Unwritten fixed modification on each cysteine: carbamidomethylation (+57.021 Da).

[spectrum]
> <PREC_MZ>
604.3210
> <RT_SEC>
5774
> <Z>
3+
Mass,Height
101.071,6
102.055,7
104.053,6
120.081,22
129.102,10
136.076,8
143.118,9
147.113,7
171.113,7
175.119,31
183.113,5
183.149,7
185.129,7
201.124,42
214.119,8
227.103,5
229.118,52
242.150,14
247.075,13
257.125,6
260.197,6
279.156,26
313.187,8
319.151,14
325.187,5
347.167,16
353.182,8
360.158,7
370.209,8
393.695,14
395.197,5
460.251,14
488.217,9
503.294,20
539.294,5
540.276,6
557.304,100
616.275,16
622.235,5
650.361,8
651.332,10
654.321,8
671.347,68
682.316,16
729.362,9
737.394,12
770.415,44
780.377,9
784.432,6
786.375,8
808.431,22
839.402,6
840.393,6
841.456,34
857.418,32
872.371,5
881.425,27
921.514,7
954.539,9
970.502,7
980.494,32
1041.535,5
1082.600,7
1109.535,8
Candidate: MDLQQIGALAVNPLGDR
Assignment confidence: 0.99
Not ruled out: none in contention
PTMs: none
Molecular formula: C77H131N23O25S
Share of listed intensity explained: 69%
Cleavages seen: 14 of 16
From protein: Calcineurin B homologous protein 2 (CHP2, O43745)
Protein positions: 49-65
Organism: Homo sapiens
Residues the ladder does not order: M1-D2, G15-D16
Matched peaks:
m/z 101.071: immonium Q
m/z 104.053: immonium M
m/z 143.118: int. IG-CO
m/z 171.113: int. IG
m/z 175.119: y1
m/z 185.129: int. AL
m/z 201.124: int. DL-CO
m/z 214.119: int. VN
m/z 229.118: int. DL
m/z 242.150: int. LQ
m/z 247.075: b2
m/z 257.125: int. QQ
m/z 279.156: y5 2+
m/z 313.187: int. GALA
m/z 325.187: int. NPL
m/z 347.167: y3
m/z 360.158: b3
m/z 370.209: int. LQQ
m/z 460.251: y4
m/z 488.217: b4
m/z 539.294: y5-H2O
m/z 540.276: y5-NH3
m/z 557.304: y5
m/z 616.275: b5
m/z 654.321: y6-NH3
m/z 671.347: y6
m/z 729.362: b6
m/z 770.415: y7
m/z 786.375: b7
m/z 839.402: b8-H2O
m/z 840.393: b8-NH3
m/z 841.456: y8
m/z 857.418: b8
m/z 954.539: y9
m/z 970.502: b9
m/z 1041.535: b10
m/z 1082.600: y11

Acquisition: Biological source: Homo sapiens. Experimental condition: material: bladder tissue; method: LC-MS/MS, Q Exactive HF. Proteins were digested with trypsin. The method of fragmentation was HCD.